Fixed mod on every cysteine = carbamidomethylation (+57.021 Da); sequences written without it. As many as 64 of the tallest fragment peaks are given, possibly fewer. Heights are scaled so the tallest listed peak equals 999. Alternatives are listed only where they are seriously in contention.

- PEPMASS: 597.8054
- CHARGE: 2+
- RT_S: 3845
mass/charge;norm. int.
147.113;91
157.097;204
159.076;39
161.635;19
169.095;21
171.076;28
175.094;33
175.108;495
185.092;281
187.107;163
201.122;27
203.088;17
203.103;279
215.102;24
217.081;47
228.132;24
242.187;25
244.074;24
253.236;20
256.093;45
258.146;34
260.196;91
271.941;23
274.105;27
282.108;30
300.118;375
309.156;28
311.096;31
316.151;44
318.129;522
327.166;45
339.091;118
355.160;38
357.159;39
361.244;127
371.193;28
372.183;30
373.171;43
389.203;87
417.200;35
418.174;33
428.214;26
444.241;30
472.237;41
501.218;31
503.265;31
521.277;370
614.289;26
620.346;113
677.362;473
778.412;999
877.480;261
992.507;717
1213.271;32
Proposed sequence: TTDVTGVCTLK
Confidence: 99%
Other contenders: none
PTMs: only the fixed ones
Calculated mass: 1193.5962 Da
Mass error: +0.0 ppm
Bond coverage: 9 of 10
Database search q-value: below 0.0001
From protein: Elongation factor Tu (tuf, Q6MJ00)
Taxon: Bdellovibrio bacteriovorus
Measured neutral mass: 1193.596 Da
Residues the ladder does not order: none
Annotation: y(1) 147.113; int GV 157.097; int TG 159.076; a(2) 175.108; b(2)-H2O 185.092; int DV-CO 187.107; int VT 201.122; b(2) 203.103; int DV 215.102; int TD 217.081; y(2)-H2O 242.187; int VTG 258.146; y(2) 260.196; b(3)-H2O 300.118; int TDV 316.151; b(3) 318.129; y(3) 361.244; int DVTG 373.171; a(4) 389.203; b(4) 417.200; int TGVC 418.174; y(4)-H2O 503.265; y(4) 521.277; y(5) 620.346; y(6) 677.362; y(7) 778.412; y(8) 877.480; y(9) 992.507

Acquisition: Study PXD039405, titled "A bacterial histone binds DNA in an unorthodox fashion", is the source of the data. Conditions of this sample: organism: Bdellovibrio bacteriovorus; material: cells; extract: whole cell extract; method: Q Exactive, HCD, 120 min gradient. The proteins were cleaved with trypsin. Acquired with HCD fragmentation.